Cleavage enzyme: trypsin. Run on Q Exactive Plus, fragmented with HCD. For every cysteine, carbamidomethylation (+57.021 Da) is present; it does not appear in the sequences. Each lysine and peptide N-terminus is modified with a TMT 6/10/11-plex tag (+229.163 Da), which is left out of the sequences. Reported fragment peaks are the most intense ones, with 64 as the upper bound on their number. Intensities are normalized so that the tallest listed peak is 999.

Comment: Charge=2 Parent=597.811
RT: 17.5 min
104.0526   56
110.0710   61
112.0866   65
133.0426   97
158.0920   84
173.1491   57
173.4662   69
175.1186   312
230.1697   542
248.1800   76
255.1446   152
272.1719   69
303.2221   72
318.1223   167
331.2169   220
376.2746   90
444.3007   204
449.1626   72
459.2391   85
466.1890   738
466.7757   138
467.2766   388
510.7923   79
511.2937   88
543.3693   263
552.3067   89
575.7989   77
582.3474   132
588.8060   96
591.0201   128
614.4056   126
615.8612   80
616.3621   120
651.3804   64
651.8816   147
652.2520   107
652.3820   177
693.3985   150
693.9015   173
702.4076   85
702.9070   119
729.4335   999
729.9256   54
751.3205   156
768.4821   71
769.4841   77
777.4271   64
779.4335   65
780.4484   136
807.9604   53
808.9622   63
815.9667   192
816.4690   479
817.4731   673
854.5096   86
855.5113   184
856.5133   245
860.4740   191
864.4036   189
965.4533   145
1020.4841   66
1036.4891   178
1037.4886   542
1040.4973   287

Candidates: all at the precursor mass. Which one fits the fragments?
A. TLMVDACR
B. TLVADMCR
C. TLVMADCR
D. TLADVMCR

TLVADMCR, listed as B.

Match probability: 99%
Fragment assignments: 104.0526 Imm-M, 112.0866 Imm-R-NH3, 133.0426 Imm-C(cam), 158.0920 y1-NH3, 175.1186 y1, 230.1697 cleaved tag, 303.2221 a1, 318.1223 y2-NH3, 331.2169 b1, 444.3007 b2, 449.1626 y3-NH3, 466.1890 y3, 543.3693 b3, 588.8060 precursor-H2O²⁺, 614.4056 b4, 652.2520 y5, 729.4335 b5, 751.3205 y6, 860.4740 b6, 864.4036 y7